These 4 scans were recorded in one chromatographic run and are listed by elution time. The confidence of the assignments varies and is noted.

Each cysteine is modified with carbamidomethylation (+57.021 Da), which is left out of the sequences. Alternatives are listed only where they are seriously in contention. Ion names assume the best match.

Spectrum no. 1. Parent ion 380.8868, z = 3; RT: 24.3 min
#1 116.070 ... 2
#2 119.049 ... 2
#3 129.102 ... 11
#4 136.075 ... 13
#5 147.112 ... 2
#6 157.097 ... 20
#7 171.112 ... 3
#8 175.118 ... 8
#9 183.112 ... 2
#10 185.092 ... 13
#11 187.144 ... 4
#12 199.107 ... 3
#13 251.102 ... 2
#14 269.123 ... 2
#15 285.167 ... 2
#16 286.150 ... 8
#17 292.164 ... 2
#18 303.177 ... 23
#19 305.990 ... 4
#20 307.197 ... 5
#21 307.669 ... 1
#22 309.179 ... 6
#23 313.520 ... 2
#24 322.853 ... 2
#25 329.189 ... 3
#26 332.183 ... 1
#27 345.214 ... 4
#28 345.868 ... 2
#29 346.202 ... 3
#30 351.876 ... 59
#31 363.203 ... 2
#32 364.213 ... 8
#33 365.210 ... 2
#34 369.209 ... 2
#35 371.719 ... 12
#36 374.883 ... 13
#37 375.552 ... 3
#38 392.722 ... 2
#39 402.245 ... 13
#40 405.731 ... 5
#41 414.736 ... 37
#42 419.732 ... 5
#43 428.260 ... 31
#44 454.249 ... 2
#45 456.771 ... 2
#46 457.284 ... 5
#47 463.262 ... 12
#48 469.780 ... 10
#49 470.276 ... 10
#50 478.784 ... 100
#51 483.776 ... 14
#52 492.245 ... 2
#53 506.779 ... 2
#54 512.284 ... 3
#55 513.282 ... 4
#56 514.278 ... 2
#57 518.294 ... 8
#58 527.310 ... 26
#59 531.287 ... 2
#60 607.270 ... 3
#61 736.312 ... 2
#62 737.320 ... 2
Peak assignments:
y1-H2O+	129.10
y1+	147.11
a2+	157.10
int(PT-CO)	171.11
b2+	185.09
int(PT)	199.11
int(ER)	286.15
y5++	307.20
y9+++	351.88
y6-NH3++	363.20
y6++	371.72
prec-H2O+++	374.88
y7++	428.26
y4+	457.28
y8-H2O++	469.78
y8-NH3++	470.28
y8++	478.78
y9++	527.31
Best candidate: SPTLERPGRK
Reliability: 0.99

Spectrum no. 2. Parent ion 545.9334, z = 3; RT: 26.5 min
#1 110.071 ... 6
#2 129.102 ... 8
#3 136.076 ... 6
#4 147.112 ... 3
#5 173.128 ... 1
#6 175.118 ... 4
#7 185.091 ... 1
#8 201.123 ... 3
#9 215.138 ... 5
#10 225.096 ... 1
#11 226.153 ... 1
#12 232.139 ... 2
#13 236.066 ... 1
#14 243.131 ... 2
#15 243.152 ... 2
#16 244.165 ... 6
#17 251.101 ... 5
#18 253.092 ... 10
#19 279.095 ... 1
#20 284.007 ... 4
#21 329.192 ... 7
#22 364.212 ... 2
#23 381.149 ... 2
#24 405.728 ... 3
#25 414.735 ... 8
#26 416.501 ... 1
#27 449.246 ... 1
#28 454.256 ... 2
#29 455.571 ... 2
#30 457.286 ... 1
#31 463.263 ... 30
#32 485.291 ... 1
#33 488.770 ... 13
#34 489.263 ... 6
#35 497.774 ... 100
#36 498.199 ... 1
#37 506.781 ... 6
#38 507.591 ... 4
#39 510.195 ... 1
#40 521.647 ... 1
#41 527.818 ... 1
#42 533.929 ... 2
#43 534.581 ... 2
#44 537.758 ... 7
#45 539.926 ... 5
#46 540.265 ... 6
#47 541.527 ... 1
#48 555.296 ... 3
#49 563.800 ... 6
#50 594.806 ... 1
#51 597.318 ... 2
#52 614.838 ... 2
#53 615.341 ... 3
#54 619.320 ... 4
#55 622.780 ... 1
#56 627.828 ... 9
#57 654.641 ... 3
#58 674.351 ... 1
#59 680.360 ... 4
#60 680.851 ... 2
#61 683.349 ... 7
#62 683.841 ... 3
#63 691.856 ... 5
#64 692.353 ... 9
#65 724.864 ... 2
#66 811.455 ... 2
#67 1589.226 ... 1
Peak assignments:
imm(H)	110.07
y1+	175.12
int(SP)	185.09
int(TL)	215.14
a2+	225.10
y2+	232.14
int(LE)	243.13
y4++	243.15
b2+	253.09
y3+	329.19
y6++	364.21
b3+	381.15
y7-H2O++	405.73
y7++	414.74
y8-H2O++	454.26
y8++	463.26
y4+	485.29
y9-H2O++	497.77
y9++	506.78
y13+++	507.59
b4+	510.20
prec-H2O+++	539.93
prec-NH3+++	540.27
y10-NH3++	555.30
y10++	563.80
y5-NH3+	597.32
y11-H2O++	619.32
y12-H2O++	683.35
y12-NH3++	683.84
y12++	692.35
Best candidate: DHQQ[Deamidated]NSPTLERPGR
Reliability: 0.35
Alternatives: DHQ[Deamidated]QNSPTLERPGR 0.35; DHQQNSPTLERPGR as its M+1 isotope 0.30

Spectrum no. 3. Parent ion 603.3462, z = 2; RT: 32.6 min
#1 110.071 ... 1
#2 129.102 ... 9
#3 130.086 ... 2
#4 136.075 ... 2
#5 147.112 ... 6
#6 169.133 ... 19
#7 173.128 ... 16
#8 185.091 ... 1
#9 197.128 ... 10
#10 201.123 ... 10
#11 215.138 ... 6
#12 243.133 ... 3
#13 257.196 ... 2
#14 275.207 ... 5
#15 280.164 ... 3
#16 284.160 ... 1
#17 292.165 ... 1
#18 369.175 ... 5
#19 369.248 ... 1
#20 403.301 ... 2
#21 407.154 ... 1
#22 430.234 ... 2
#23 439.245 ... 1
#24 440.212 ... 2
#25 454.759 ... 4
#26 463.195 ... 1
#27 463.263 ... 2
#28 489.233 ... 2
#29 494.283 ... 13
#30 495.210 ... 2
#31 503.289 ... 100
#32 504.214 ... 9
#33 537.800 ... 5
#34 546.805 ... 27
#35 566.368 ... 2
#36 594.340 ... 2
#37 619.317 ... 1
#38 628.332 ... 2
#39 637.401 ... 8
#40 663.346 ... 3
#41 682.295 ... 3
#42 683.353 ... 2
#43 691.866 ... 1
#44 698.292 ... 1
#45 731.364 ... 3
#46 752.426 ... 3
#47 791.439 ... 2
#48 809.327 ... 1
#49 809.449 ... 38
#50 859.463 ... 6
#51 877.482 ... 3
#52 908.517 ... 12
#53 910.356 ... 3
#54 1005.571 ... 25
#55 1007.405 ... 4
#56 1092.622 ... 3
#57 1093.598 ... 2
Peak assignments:
y1-H2O+	129.10
y1-NH3+	130.09
imm(Y)	136.08
y1+	147.11
int(PV-CO)	169.13
a2+	173.13
int(SP)	185.09
int(PV)	197.13
b2+	201.12
y2-H2O+	257.20
y2+	275.21
b3-H2O+	280.16
int(SPV)	284.16
int(YK)	292.17
int(PVGD)	369.18
y3+	403.30
int(GDAY)	407.15
int(PVGDA)	440.21
y8++	454.76
y9-H2O++	494.28
y9++	503.29
y10-H2O++	537.80
y10++	546.81
y4+	566.37
prec-H2O++	594.34
y5+	637.40
y6+	752.43
y7-H2O+	791.44
y7+	809.45
y8+	908.52
y9+	1005.57
Best candidate: ISPVGDAYKKK
Reliability: 0.99

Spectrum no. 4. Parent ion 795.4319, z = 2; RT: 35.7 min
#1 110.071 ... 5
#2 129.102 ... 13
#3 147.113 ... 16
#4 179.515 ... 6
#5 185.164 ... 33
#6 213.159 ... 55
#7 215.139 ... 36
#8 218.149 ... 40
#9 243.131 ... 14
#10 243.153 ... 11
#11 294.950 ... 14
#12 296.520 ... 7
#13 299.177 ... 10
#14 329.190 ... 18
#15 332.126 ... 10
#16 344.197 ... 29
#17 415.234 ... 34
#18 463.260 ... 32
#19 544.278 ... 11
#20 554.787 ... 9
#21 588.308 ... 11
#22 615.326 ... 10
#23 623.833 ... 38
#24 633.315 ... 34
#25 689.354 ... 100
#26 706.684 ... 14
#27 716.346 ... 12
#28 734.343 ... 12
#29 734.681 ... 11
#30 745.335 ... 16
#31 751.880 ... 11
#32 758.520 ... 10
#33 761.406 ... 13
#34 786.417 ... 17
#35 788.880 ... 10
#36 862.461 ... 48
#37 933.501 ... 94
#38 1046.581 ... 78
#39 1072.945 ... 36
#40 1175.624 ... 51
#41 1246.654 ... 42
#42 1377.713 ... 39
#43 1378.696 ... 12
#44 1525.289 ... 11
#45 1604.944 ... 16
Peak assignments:
a2+	185.16
b2+	213.16
int(EL)	243.13
int(MAE)	332.13
b3+	344.20
b4+	415.23
b5+	544.28
y10++	588.31
y5-H2O+	615.33
y11++	623.83
y5+	633.32
y12++	689.35
y6+	761.41
prec-H2O++	786.42
y7+	862.46
y8+	933.50
y9+	1046.58
y10+	1175.62
y11+	1246.65
y12+	1377.71
Best candidate: VIMAELATKNSKWV
Reliability: 0.90

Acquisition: Sample from Homo sapiens. Peptide fragmentation: HCD.